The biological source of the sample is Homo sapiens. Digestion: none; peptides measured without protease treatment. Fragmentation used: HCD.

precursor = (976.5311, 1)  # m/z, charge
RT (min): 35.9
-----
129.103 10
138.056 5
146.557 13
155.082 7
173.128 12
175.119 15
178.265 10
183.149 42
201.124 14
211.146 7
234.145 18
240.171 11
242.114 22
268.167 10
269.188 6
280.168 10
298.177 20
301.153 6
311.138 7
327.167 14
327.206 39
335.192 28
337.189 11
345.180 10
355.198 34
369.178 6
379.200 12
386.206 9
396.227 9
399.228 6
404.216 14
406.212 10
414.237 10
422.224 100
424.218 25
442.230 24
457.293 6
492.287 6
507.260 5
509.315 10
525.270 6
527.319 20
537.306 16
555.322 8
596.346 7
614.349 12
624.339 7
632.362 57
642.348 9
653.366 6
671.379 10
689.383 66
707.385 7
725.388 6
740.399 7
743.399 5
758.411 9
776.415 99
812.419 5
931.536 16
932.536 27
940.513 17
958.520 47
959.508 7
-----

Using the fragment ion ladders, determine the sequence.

Neutral precursor mass: 975.524 Da, from m/z 976.5311 at charge 1+.

We read the y series from the C-terminus, starting from water plus a proton (19.018):
y2 234.145: +215.127 = a gap (could be K + S, in either order)
y3 335.192: +101.047 = T
y4 422.224: +87.032 = S
y6 632.362: +210.138 = a gap (could be L/I + P, in either order)
y7 689.383: +57.021 = G
y8 776.415: +87.032 = S
Remaining mass between the last y ion and MH+: 200.12 = a gap (could be L/I + S, or T + V, in either order)

Take a proton (1.007) as the start and read the b series from the N-terminus:
b2 201.124: +200.117 = a gap (could be L/I + S, or T + V, in either order)
b4 345.180: +144.056 = a gap (could be G + S, in either order)
b5 442.230: +97.050 = P
b7 642.348: +200.118 = a gap (could be L/I + S, or T + V, in either order)
b8 743.399: +101.051 = T
From the last b ion to the whole peptide (MH+ - H2O): 215.12 = a gap (could be K + S, in either order)

From b 442.230, y 422.224 and the neutral mass: 113.08 = L/I

What the steps support is [200.117 Da]SGPLST[215.127 Da]; they leave the rest open. I and L are not distinguished.

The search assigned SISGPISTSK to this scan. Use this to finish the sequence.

SI weighs 200.116, for the gap of 200.117.
SK weighs 215.127, for the gap of 215.127.
Calculated mass 975.524 Da; observed 975.524 Da.

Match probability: 99%
Ions assigned:
129.103: y1-18
155.082: internal-GP
173.128: a2
183.149: internal-PI-28
201.124: b2
211.146: internal-PI
234.145: y2
242.114: internal-SGP
268.167: internal-GPI
280.168: internal-PIS-18
298.177: internal-PIS
335.192: y3
345.180: b4
355.198: internal-ISGP
404.216: y4-18
414.237: a5
422.224: y4
424.218: b5-18
442.230: b5
537.306: b6-18
614.349: y6-18
624.339: b7-18
632.362: y6
642.348: b7
671.379: y7-18
689.383: y7
725.388: b8-18
743.399: b8
758.411: y8-18
776.415: y8
812.419: b9-18
958.520: parent-18
959.508: parent-17